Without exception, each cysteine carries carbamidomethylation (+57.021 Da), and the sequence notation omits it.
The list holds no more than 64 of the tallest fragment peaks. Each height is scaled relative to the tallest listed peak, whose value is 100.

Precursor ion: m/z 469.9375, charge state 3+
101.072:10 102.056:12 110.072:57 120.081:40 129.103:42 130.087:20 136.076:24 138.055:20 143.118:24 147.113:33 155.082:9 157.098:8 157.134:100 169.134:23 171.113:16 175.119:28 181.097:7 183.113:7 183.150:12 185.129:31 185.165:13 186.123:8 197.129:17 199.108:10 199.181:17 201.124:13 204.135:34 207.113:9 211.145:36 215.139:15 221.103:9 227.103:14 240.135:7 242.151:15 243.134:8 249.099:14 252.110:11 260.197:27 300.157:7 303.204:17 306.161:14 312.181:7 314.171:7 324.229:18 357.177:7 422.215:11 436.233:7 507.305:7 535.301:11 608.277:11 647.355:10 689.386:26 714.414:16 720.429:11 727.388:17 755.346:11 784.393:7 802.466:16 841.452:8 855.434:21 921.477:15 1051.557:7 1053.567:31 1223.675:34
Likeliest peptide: ALGLGGHLGSLEVGK
ID confidence: 99%
PTMs: none
Elemental formula: C62H106N18O19
Bonds covered: 8 of 14
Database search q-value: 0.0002
Taxon: Streptomyces rimosus
Observed mass: 1406.791 Da
Order not fixed by the main ion series: A1-L2, G5-H7, G9-E12
Fragment annotation:
101.072 10 unassigned
102.056 12 E immonium
110.072 57 H immonium
120.081 40 unassigned
129.103 42 y1-18
130.087 20 y1-17
136.076 24 unassigned
138.055 20 unassigned
143.118 24 unassigned
147.113 33 y1
155.082 9 unassigned
157.098 8 unassigned
157.134 100 a2
169.134 23 unassigned
171.113 16 unassigned
175.119 28 unassigned
181.097 7 unassigned
183.113 7 unassigned
183.150 12 unassigned
185.129 31 b2
185.165 13 unassigned
186.123 8 y2-18
197.129 17 unassigned
199.108 10 unassigned
199.181 17 unassigned
201.124 13 unassigned
204.135 34 y2
207.113 9 unassigned
211.145 36 unassigned
215.139 15 unassigned
221.103 9 unassigned
227.103 14 unassigned
240.135 7 unassigned
242.151 15 b3
243.134 8 unassigned
249.099 14 unassigned
252.110 11 internal GGH
260.197 27 unassigned
300.157 7 unassigned
303.204 17 y3
306.161 14 unassigned
312.181 7 unassigned
314.171 7 unassigned
324.229 18 unassigned
357.177 7 unassigned
422.215 11 unassigned
436.233 7 unassigned
507.305 7 unassigned
535.301 11 unassigned
608.277 11 unassigned
647.355 10 unassigned
689.386 26 y7
714.414 16 unassigned
720.429 11 unassigned
727.388 17 unassigned
755.346 11 unassigned
784.393 7 unassigned
802.466 16 y8
841.452 8 unassigned
855.434 21 unassigned
921.477 15 unassigned
1051.557 7 unassigned
1053.567 31 y11
1223.675 34 y13

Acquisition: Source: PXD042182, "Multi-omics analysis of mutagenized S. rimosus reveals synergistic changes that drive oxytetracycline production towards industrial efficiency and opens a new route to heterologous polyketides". Sample: Streptomyces rimosus subsp. rimosus. Sample details: material: cells. Digested with trypsin. Acquisition was done on Q Exactive HF. Note that fragments of known charge are reported as if singly charged.